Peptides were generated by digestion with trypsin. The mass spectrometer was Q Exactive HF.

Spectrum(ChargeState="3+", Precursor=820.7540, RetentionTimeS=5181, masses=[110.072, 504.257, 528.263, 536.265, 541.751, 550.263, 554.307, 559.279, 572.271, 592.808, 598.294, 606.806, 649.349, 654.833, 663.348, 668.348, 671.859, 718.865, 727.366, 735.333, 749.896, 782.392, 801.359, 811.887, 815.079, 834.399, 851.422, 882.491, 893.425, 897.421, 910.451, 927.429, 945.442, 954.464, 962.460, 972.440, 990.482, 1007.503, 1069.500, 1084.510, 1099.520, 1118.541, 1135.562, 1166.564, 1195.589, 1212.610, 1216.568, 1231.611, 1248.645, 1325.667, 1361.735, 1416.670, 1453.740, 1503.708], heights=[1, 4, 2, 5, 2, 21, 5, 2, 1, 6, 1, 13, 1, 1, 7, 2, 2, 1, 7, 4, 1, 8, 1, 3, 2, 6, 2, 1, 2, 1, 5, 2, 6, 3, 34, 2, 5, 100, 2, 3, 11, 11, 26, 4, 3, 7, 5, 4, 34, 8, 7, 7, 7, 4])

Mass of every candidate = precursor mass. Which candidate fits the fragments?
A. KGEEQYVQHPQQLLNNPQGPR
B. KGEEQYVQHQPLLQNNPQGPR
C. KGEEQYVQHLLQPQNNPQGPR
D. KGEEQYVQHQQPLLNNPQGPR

Option C: KGEEQYVQHLLQPQNNPQGPR. Tally of matched b and y ions: 12 for A, 13 for B, 21 for C and 12 for D.

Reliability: 99%
Peak assignments:
110.072: imm. H
504.257: y9++
541.751: b9-NH3++
550.263: b9++
554.307: y5
572.271: b5
598.294: b10-NH3++
606.806: b10++
654.833: b11-NH3++
663.348: b11++
668.348: y6
718.865: b12-NH3++
735.333: b6
749.896: y13++
782.392: y7
815.079: prec-NH3+++
834.399: b7
893.425: y8-NH3
910.451: y8
945.442: b8-NH3
962.460: b8
990.482: y9-NH3
1007.503: y9
1099.520: b9
1118.541: y10-NH3
1135.562: y10
1166.564: y20++
1195.589: b10-NH3
1212.610: b10
1231.611: y11-NH3
1248.645: y11
1361.735: y12
1453.740: b12